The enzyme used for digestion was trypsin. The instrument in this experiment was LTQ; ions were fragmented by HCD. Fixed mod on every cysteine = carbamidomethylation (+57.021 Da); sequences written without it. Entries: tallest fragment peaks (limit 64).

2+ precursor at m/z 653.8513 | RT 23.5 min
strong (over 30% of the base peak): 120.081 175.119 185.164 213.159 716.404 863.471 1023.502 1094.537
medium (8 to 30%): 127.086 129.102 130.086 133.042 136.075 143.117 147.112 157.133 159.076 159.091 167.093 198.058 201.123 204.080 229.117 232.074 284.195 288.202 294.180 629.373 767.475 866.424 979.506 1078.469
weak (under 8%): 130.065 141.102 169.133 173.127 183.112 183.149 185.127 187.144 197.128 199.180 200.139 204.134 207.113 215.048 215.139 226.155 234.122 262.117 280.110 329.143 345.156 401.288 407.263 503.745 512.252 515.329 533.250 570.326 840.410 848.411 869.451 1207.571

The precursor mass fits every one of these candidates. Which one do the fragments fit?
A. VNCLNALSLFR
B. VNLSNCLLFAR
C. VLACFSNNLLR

C - VLACFSNNLLR.

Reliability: 0.99
Labelled peaks: 175.119 y1 | 288.202 y2 | 401.288 y3 | 515.329 y4 | 629.373 y5 | 716.404 y6 | 863.471 y7 | 1023.502 y8 | 512.252 y8++ | 1094.537 y9 | 213.159 b2 | 284.195 b3 | 503.745 y8-NH3++ | 185.164 a2 | 157.133 int(LA-CO) | 185.127 int(LA) | 204.080 int(AC-CO) | 232.074 int(AC) | 345.156 int(LAC) | 120.081 imm F | 133.042 imm C(cam)